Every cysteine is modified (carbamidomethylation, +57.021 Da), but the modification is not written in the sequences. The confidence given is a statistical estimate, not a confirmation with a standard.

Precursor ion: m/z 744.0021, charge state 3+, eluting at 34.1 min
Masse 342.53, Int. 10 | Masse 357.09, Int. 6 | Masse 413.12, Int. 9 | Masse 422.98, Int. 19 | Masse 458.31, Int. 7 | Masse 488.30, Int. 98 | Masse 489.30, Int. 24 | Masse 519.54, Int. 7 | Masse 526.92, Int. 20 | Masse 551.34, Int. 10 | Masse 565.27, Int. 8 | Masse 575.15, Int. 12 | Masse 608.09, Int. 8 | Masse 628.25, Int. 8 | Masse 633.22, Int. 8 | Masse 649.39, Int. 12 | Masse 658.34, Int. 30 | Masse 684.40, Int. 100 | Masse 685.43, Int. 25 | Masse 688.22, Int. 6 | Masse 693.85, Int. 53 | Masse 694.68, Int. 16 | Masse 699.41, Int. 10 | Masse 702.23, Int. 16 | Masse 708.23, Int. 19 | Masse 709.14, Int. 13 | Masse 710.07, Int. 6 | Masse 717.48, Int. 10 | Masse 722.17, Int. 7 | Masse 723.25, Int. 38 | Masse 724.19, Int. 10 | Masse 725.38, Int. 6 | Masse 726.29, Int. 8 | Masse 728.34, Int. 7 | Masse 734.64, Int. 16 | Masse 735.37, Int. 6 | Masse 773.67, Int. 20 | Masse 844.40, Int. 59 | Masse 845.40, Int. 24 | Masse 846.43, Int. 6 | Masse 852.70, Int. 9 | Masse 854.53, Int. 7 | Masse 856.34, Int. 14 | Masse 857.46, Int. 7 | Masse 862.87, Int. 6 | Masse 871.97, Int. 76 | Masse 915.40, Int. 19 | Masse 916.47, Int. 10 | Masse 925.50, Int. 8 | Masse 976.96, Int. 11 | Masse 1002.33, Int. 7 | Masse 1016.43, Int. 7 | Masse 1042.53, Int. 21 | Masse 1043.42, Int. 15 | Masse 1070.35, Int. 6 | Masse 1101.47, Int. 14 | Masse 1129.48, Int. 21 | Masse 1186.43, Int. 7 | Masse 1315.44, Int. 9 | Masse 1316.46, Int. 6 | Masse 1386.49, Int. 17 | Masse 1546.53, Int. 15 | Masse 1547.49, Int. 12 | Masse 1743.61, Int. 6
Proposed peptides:
#1 M(ox)SEYTLDCLGEACPVPLMK (prob. 0.99)
Mods: oxidation on M1
Molecular formula: C94H152N22O32S4
Explained intensity: 74%
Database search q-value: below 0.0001
Observed mass: 2228.984 Da
Order not shown by the fragments: M1-Y4, L6-D7, P14-V15, P16-L17
Identified fragments: y4 at 488.30, y6 +PV at 684.40, y7 +C at 844.40, y8 +A at 915.40, y8 2+ at 458.31, y10 +GE at 1101.47, y10 2+ at 551.34, y11 2+ +L at 608.09, y12 2+ +C at 688.22, y15 2+ +TLD at 852.70, b5 at 628.25, b7 +LD at 856.34, b8 +C at 1016.43, b9 +L at 1129.48, b9 2+ at 565.27, b10 +G at 1186.43, b11 +E at 1315.44, b11 2+ at 658.34, b12 +A at 1386.49, b12 2+ at 693.85, b13 +C at 1546.53, b13 2+ at 773.67, b15 2+ +PV at 871.97, b17 2+ +PL at 976.96, b18 2+ +M at 1042.53, b6-H2O at 723.25, b11-H2O 2+ at 649.39, b15-H2O 2+ at 862.87, y4 isotope at 489.30, y6 isotope at 685.43, b6-H2O isotope at 724.19, y7 isotope at 845.40, b7 isotope at 857.46, y8 isotope at 916.47, b11 isotope at 1316.46, b13 isotope at 1547.49

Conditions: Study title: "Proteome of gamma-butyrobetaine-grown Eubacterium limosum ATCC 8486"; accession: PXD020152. Species sampled: Eubacterium limosum. Proteome of Eubacterium limosum grown on gamma-butyrobetaine to identify enzymes for its demethylation. Four biological replicate cultures were analyzed; comparison to lactate-grown cells comes from earlier datasets. Sample conditions: strain: ATCC 8486; genome: CP019962.1; material: cells; treatment: gamma-butyrobetaine as growth substrate; dose: 50 mM; medium: defined anaerobic low salt medium. Peptides were generated by digestion with trypsin. Acquisition instrument: Orbitrap Fusion. Fragment masses are of low resolution, good to about 0.5 m/z.